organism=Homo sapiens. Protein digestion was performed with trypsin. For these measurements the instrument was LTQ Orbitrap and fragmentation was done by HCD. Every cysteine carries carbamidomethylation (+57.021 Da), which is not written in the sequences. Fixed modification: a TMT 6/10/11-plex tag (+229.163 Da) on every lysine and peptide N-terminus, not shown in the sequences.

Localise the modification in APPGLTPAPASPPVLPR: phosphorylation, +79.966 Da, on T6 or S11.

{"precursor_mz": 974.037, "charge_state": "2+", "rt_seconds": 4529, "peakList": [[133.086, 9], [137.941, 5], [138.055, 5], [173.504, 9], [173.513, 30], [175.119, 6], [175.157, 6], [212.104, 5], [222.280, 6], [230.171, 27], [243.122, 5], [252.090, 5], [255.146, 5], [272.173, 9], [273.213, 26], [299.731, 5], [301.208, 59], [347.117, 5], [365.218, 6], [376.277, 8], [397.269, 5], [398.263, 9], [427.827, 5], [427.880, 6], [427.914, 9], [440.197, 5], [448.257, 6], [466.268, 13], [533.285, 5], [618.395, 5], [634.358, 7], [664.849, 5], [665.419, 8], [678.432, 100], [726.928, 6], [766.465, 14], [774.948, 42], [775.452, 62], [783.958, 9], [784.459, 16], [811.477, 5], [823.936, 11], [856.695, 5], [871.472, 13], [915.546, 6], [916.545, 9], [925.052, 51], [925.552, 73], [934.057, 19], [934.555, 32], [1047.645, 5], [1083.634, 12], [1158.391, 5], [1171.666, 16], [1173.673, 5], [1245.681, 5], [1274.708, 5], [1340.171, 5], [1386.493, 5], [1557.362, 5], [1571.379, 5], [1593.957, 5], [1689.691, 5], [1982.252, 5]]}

b6 at 766.465 and b8 at 934.555 will fit S11 but will not fit T6. The position is S11, as in APPGLTPAPAS[Phospho]PPVLPR.

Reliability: 99%
Peak identities:
| m/z | ion |
|---|---|
| 175.119 | y1 |
| 272.173 | y2 |
| 678.432 | y6 |
| 823.936 | y16++ |
| 301.208 | b1 |
| 398.263 | b2 |
| 665.419 | b5 |
| 766.465 | b6 |
| 934.555 | b8 |
| 255.146 | y2-NH3 |
| 915.546 | y9-H3PO4 |
| 1083.634 | y11-H3PO4 |
| 774.948 | y16-H3PO4++ |
| 916.545 | b8-H2O |
| 1171.666 | b11-H3PO4 |
| 273.213 | a1 |
| 925.052 | parent-H3PO4++ |
| 365.218 | int(PPGL) |
| 466.268 | int(PPGLT) |
| 230.171 | cleaved tag |
| 775.452 | y16-H3PO4++ isotope |
| 925.552 | parent-H3PO4++ isotope |